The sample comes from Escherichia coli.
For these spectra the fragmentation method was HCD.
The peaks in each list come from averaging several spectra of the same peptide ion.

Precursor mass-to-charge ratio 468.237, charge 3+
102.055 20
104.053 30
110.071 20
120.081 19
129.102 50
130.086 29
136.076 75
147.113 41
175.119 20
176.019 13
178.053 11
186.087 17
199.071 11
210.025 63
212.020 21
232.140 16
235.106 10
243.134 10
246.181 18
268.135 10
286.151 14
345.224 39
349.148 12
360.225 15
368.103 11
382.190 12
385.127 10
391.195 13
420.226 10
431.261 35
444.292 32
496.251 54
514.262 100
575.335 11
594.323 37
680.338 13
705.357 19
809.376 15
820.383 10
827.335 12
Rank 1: E[Glu->pyro-Glu]RLDPSEYANVK (prob. 99%)
Molecular formula: C61H95N17O21; Share of listed intensity explained: 44%; Bond coverage: 7 of 11; From protein: Aspartate carbamoyltransferase catalytic subunit (pyrB, P0A786); Residues: 234-245; Protein's organism: Escherichia coli; Order not fixed by the main ion series: E1-D4, P5-S6
Identified fragments: imm(E) = 102.055, y1-18 = 129.102, y1-17 = 130.086, imm(Y) = 136.076, y1 = 147.113, y2 = 246.181, internal YAN = 349.148, y3 = 360.225, y4 = 431.261, b4 = 496.251, y5 = 594.323, b6 = 680.338, y6-18 = 705.357, b7 = 809.376